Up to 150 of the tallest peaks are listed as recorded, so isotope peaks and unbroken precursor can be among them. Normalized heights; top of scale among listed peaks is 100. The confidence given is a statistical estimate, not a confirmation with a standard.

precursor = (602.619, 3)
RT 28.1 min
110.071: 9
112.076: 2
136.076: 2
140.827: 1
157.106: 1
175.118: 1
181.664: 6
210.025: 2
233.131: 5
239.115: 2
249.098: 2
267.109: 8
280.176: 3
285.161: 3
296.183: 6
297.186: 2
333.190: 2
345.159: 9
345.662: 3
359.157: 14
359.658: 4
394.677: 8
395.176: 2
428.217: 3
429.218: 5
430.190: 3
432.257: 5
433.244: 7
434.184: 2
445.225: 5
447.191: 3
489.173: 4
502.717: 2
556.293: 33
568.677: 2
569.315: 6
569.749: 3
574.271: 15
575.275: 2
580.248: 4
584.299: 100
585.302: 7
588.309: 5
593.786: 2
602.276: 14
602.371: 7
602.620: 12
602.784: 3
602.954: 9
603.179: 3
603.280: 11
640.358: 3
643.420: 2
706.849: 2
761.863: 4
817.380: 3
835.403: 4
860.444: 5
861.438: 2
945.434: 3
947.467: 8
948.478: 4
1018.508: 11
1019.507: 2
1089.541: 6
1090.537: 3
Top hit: HEQGAGHAASGYAHVTGR
Probability correct: 99%
Modifications: none
Molecular formula: C75H112N28O25
Theoretical neutral mass: 1804.8353 Da
Bonds covered: 11 of 17
Residues the ladder does not order: H1-E2, Q3-G6, G11-Y12, T16-G17
Explained peaks:
mz,ion
175.118,y1 +R
333.190,y3 +TG
432.257,y4 +V
569.315,y5 +H
285.161,y5 2+
640.358,y6 +A
860.444,y8 +GY
947.467,y9 +S
1018.508,y10 +A
1089.541,y11 +A
267.109,b2 +HE
580.248,b6
359.157,b7 2+ +H
394.677,b8 2+ +A
430.190,b9 2+ +A
761.863,y16-NH3 2+
249.098,b2-H2O
434.184,b4-H2O
239.115,a2
602.620,precursor 3+
110.071,H immonium
136.076,Y immonium
359.658,b7 2+ M+1
395.176,b8 2+ M+1
602.954,precursor 3+ M+1
948.478,y9 M+1
1019.507,y10 M+1
1090.537,y11 M+1

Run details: The sample was obtained from Mycobacterium tuberculosis H37Rv. enzyme=trypsin. Instrument used: Orbitrap Eclipse.